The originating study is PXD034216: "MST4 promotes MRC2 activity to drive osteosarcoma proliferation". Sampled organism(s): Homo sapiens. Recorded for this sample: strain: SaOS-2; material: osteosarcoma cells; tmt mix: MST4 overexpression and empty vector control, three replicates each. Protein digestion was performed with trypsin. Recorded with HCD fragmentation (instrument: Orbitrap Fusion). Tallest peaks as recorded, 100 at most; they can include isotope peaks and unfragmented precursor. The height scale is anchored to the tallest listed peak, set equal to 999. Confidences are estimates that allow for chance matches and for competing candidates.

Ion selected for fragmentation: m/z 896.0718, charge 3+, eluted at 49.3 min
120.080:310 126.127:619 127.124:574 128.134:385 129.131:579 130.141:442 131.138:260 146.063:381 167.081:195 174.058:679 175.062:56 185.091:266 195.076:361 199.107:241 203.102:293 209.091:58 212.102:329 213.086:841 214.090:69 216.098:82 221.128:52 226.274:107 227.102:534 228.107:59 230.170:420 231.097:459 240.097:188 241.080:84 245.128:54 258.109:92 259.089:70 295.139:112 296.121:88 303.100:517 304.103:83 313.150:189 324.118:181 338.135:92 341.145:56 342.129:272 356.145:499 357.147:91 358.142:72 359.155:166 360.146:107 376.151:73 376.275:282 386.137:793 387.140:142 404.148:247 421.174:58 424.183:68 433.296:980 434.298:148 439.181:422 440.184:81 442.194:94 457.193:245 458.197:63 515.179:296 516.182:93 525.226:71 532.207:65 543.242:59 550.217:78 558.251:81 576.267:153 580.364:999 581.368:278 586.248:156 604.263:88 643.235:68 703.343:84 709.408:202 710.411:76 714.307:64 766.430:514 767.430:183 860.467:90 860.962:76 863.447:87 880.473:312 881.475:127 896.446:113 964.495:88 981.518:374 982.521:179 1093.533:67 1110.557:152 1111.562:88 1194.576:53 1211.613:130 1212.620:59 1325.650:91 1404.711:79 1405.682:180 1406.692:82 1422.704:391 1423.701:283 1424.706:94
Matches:
- (+42.01)-METEQPEETFPNTETNGEFGK(+229.16): 99%
Modified residues: acetylation on the N-terminus and a TMT 6/10/11-plex tag on K21
Chemical formula: C112[13C]4H173N26[15N]O44S
Precursor mass error: -0.7 ppm
Share of listed intensity explained: 84%
Bond coverage: 14 of 20
Protein match: Heterogeneous nuclear ribonucleoprotein K (HNRNPK, P61978)
Organism: Homo sapiens
Stretches of unproven order: E4-F10
Marked peaks:
120.080: imm. F
126.127: reporter
127.124: reporter
128.134: reporter
129.131: reporter
130.141: reporter
131.138: reporter
146.063: a1
174.058: b1
175.062: b1 isotope
199.107: internal PE-CO
203.102: internal ET-CO
209.091: internal PE-H2O
212.102: internal PN
213.086: internal ET-H2O
214.090: internal ET-H2O isotope
216.098: internal NT
227.102: internal PE
228.107: internal PE isotope
230.170: whole tag
231.097: internal ET
240.097: internal EQ-H2O
245.128: internal FP
258.109: internal EQ
295.139: internal PNT-H2O
303.100: b2
304.103: b2 isotope
313.150: internal PNT
338.135: internal PEE-H2O
341.145: internal TEQ-H2O
356.145: internal PEE
357.147: internal PEE isotope
359.155: internal TEQ
376.151: a3
376.275: y1
386.137: b3-H2O
387.140: b3-H2O isotope
404.148: b3
433.296: y2
434.298: y2 isotope
442.194: internal PNTE
457.193: internal PEET
458.197: internal PEET isotope
515.179: b4-H2O
516.182: b4-H2O isotope
543.242: internal PNTET
580.364: y3
581.368: y3 isotope
604.263: internal PEETF
643.235: b5-H2O
703.343: y11-NH3++
709.408: y4
710.411: y4 isotope
766.430: y5
767.430: y5 isotope
863.447: y6-NH3
880.473: y6
881.475: y6 isotope
964.495: y7-NH3
981.518: y7
982.521: y7 isotope
1093.533: y8-NH3
1110.557: y8
1111.562: y8 isotope
1194.576: y9-NH3
1211.613: y9
1212.620: y9 isotope
1325.650: y10
1405.682: y11-NH3
1406.692: y11-NH3 isotope
1422.704: y11
1423.701: y11 isotope
1424.706: y11 2nd isotope